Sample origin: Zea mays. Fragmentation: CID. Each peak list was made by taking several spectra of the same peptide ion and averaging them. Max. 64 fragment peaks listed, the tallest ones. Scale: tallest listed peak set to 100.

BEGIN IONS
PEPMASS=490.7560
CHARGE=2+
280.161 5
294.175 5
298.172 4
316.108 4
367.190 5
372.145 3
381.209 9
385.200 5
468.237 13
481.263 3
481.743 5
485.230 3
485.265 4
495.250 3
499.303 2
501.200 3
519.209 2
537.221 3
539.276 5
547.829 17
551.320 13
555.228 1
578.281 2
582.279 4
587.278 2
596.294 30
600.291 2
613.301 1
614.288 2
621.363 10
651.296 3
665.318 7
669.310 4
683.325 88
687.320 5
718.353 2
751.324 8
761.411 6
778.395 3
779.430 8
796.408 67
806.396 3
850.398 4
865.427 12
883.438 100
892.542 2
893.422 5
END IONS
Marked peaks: y2 +FK (294.175), y3 +S (381.209), y4 +S (468.237), y5 +A (539.276), y6 +G (596.294), y7 +S (683.325), y8 +I (796.408), y9 +S (883.438), b3 +PSI (298.172), b4 +S (385.200), b7 +GAS (600.291), b8 +S (687.320), y6-H2O (578.281), y7-H2O (665.318), y8-H2O (778.395), y9-H2O (865.427), b3-H2O (280.161), b4-H2O (367.190), b6-H2O (495.250), b7-H2O (582.279), b8-H2O (669.310), parent-H2O++ (481.743)
Assignment: PSISGASSFK
Estimated probability: 99%
PTMs: none
Matched intensity: 77%
Bonds covered: 8 of 9
Stretches of unproven order: F9-K10